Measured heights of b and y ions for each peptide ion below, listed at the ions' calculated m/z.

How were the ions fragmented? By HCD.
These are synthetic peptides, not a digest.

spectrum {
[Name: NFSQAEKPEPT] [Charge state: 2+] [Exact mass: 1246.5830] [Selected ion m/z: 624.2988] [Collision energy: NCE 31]
m/z (Th), Intensity, ion
120.0655, 10, y1
217.1183, 1000, y2
262.1186, 560, b2
346.1609, 20, y3
349.1506, 120, b3
443.2137, 290, y4
477.2092, 30, b4
548.2463, 70, b5
571.3086, 210, y5
677.2889, 30, b6
700.3512, 140, y6
771.3883, 360, y7
899.4469, 90, y8
986.4789, 360, y9
1031.4792, 70, b9
}

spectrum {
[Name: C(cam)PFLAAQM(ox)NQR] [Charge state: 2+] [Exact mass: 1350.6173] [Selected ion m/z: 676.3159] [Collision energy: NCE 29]
m/z (Th), Intensity, ion
175.1190, 120, y1
258.0907, 133, b2
405.1591, 855, b3
417.2205, 24, y3
474.2400, 24, y8++
518.2432, 301, b4
547.7742, 24, y9++
564.2559, 120, y4
589.2803, 157, b5
596.3006, 205, y10++
660.3174, 60, b6
692.3145, 265, y5
763.3516, 530, y6
834.3887, 1000, y7
947.4727, 434, y8
1094.5411, 241, y9
}

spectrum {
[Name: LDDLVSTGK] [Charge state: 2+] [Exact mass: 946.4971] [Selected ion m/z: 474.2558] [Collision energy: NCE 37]
m/z (Th), Intensity, ion
147.1128, 150, y1
204.1343, 460, y2
229.1183, 580, b2
305.1819, 500, y3
344.1452, 780, b3
392.2140, 1000, y4
457.2293, 20, b4
491.2824, 420, y5
604.3665, 200, y6
719.3934, 320, y7
834.4203, 340, y8
}

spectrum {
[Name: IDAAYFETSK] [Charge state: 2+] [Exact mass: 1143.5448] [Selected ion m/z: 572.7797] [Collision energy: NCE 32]
m/z (Th), Intensity, ion
147.1128, 50, y1
229.1183, 1000, b2
234.1448, 100, y2
300.1554, 400, b3
335.1925, 310, y3
371.1925, 60, b4
387.6871, 30, y6++
464.2351, 230, y4
611.3035, 430, y5
774.3668, 660, y6
845.4039, 390, y7
916.4411, 750, y8
1031.4680, 670, y9
}

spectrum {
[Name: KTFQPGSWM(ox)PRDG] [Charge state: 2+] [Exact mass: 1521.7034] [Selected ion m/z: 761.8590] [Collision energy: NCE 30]
m/z (Th), Intensity, ion
230.1499, 90, b2
377.2183, 50, b3
444.2201, 190, y4
505.2769, 120, b4
509.7242, 130, y9++
591.2555, 40, y5
724.3430, 30, b12++
746.3832, 20, b7
777.3348, 50, y6
864.3669, 20, y7
921.3883, 70, y8
1018.4411, 1000, y9
1079.4979, 20, b9
1146.4996, 90, y10
1293.5681, 80, y11
1394.6157, 50, y12
}

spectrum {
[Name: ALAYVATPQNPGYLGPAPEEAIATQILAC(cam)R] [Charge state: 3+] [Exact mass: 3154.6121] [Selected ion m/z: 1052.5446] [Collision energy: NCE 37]
m/z (Th), Intensity, ion
175.1190, 410, y1
185.1284, 470, b2
256.1656, 500, b3
335.1496, 190, y2
406.1867, 450, y3
419.2289, 160, b4
431.2342, 140, y7++
518.2973, 180, b5
519.2708, 350, y4
632.3549, 330, y5
690.3821, 110, b7
760.4134, 280, y6
861.4611, 620, y7
915.4935, 130, b9
932.4982, 1000, y8
1045.5823, 440, y9
1116.6194, 300, y10
1245.6620, 360, y11
1374.7046, 120, y12
1471.7573, 740, y13
1639.8472, 220, y15
1696.8687, 240, y16
}

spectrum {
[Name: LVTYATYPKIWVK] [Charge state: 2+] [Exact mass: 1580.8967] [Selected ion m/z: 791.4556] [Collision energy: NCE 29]
m/z (Th), Intensity, ion
147.1128, 310, y1
213.1598, 490, b2
246.1812, 140, y2
314.2074, 360, b3
432.2605, 190, y3
467.2815, 10, y7++
477.2708, 50, b4
517.8053, 40, y8++
545.3446, 80, y4
548.3079, 80, b5
553.3239, 150, y9++
634.8555, 240, y10++
649.3555, 40, b6
673.4396, 20, y5
685.3793, 1000, y11++
734.9136, 180, y12++
770.4923, 650, y6
812.4189, 30, b7
933.5557, 320, y7
1034.6033, 570, y8
1105.6405, 540, y9
1150.6506, 90, b10
1268.7037, 250, y10
1336.7300, 60, b11
1369.7515, 410, y11
1435.7983, 50, b12
}

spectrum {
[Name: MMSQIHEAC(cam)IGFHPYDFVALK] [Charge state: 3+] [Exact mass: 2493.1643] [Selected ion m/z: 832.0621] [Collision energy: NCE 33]
m/z (Th), Intensity, ion
147.1128, 460, y1
260.1969, 320, y2
263.0883, 350, b2
331.2340, 320, y3
350.1203, 110, b3
430.3024, 80, y4
476.7606, 80, y8++
478.1789, 190, b4
544.7197, 20, b9++
545.2900, 80, y9++
577.3708, 150, y5
591.2629, 100, b5
647.3350, 30, y11++
692.3978, 60, y6
728.3218, 170, b6
771.8362, 90, b13++
819.4109, 90, y14++
855.4611, 80, y7
857.3644, 170, b7
883.9322, 110, y15++
901.8942, 70, b15++
928.4016, 110, b8
952.5139, 1000, y8
959.4077, 270, b16++
1009.0037, 60, y17++
1032.9419, 210, b17++
1082.4761, 90, b18++
1088.4321, 100, b9
1089.5728, 90, y9
1116.5490, 60, y19++
1117.9946, 100, b19++
1201.5162, 60, b10
1258.5377, 130, b11
1293.6626, 90, y11
1405.6061, 130, b12
1542.6650, 50, b13
}

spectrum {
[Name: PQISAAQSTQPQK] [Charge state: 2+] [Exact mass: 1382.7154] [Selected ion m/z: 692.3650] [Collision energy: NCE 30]
m/z (Th), Intensity, ion
147.1128, 40, y1
226.1186, 1000, b2
275.1714, 30, y2
339.2027, 290, b3
372.2242, 600, y3
426.2347, 80, b4
497.2718, 40, b5
500.2827, 30, y4
568.3090, 70, b6
601.3304, 50, y5
643.8386, 20, y12++
688.3624, 150, y6
696.3675, 60, b7
783.3995, 10, b8
816.4210, 80, y7
887.4581, 180, y8
958.4952, 160, y9
1012.5058, 110, b10
1045.5272, 510, y10
1158.6113, 430, y11
1286.6699, 30, y12
}

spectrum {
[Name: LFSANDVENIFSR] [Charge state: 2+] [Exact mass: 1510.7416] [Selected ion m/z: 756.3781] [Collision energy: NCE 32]
m/z (Th), Intensity, ion
175.1190, 130, y1
261.1598, 600, b2
262.1510, 220, y2
348.1918, 230, b3
409.2194, 470, y3
522.3035, 130, y4
533.2719, 20, b5
636.3464, 400, y5
648.2988, 30, b6
747.3672, 80, b7
765.3890, 750, y6
864.4574, 520, y7
979.4843, 370, y8
990.4527, 10, b9
1093.5272, 560, y9
1164.5643, 320, y10
1251.5964, 1000, y11
1398.6648, 60, y12
}

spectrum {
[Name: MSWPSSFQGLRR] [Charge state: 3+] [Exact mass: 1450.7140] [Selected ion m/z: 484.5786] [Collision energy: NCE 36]
m/z (Th), Intensity, ion
175.1190, 160, y1
219.0798, 40, b2
388.7299, 10, y6++
432.2459, 70, y7++
475.7620, 150, y8++
501.3256, 10, y4
524.2883, 1000, y9++
617.3280, 110, y10++
629.3842, 20, y5
660.8440, 160, y11++
863.4846, 30, y7
950.5167, 40, y8
1047.5695, 40, y9
}

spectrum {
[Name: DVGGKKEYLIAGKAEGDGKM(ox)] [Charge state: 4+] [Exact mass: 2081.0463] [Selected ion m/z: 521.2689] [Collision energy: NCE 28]
m/z (Th), Intensity, ion
166.0532, 174, y1
215.1026, 174, b2
351.1697, 43, y3
364.8500, 43, y11+++
454.7108, 130, y9++
490.2293, 522, y10++
495.7664, 87, b9++
523.2181, 87, y5
546.7713, 522, y11++
552.3084, 43, b10++
603.3134, 130, y12++
604.3171, 87, y17+++
623.3243, 1000, y18+++
639.6741, 43, b19+++
656.3470, 43, y19+++
723.2978, 43, y7
}